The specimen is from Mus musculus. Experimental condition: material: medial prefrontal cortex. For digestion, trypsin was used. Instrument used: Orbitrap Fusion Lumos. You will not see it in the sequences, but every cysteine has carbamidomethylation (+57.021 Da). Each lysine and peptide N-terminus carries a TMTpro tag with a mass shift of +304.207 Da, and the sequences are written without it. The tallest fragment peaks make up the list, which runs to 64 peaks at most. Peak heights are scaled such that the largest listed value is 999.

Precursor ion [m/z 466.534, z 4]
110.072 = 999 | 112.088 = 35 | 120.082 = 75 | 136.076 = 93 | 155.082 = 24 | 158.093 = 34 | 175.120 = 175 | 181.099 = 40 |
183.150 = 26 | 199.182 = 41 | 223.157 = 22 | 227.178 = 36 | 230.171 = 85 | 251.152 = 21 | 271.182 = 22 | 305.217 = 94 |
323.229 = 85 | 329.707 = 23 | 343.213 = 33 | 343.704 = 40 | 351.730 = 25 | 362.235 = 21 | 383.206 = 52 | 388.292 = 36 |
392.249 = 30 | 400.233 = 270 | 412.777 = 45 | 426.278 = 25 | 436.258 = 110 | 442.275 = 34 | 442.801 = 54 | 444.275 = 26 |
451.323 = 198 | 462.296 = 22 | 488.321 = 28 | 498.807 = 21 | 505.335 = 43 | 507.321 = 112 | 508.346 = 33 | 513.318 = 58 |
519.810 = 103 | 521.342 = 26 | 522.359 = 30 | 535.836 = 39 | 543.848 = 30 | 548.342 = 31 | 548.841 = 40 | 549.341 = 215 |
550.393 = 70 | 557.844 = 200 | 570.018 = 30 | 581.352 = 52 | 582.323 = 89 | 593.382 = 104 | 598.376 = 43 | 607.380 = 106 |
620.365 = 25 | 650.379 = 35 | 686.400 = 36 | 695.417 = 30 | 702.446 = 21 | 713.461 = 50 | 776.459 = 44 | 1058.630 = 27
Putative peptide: FKETVHIPGAR
Reliability: confident, 99%
Modifications: only the fixed ones | Chemical formula: C73[13C]14H141N19[15N]4O21 | Calculated monoisotopic mass: 1862.1023 Da | Share of listed intensity explained: 52% | Backbone bonds with an ion: 7 of 10 | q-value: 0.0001 | From protein: HECT domain E3 ubiquitin protein ligase 4 (Hectd4, E9Q2E4) | Protein positions: 1082-1092 | Protein's organism: Mus musculus | Precursor neutral mass: 1862.107 Da
Ions assigned:
110.072: immonium H
400.233: y4
557.844: b4 2+
175.120: y1
507.321: b3 2+
607.380: b5 2+
305.217: intact tag
120.082: immonium F
513.318: y5
442.801: b2 2+
383.206: y4-NH3
598.376: b5-H2O 2+
548.841: b4-H2O 2+
112.088: immonium R-NH3
650.379: y6
158.093: y1-NH3
155.082: internal PG
223.157: internal HI-CO
498.807: b3-NH3 2+
251.152: internal HI